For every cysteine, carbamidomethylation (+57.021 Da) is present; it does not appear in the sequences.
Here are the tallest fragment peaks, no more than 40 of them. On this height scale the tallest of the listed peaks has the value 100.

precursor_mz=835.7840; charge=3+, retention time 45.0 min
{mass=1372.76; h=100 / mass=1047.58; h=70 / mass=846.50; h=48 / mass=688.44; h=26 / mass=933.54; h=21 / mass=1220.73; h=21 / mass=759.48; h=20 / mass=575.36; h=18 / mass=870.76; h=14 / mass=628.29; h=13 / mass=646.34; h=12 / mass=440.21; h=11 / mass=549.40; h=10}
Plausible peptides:
* AFGSLSTPTASLPDLNSSALSSILR: strong, 90%
PTMs: none
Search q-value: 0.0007
Fragment matches:
mz,ion
575.36,y5
688.44,y6
759.48,y7
846.50,y8
933.54,y9
1047.58,y10
1372.76,y13

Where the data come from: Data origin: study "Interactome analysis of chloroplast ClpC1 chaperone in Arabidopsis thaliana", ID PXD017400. The material is from Arabidopsis thaliana. Sample conditions: material: rosette leaf, StrepTactin affinity eluate. Proteolytic enzyme: trypsin. Instrument used: Q Exactive.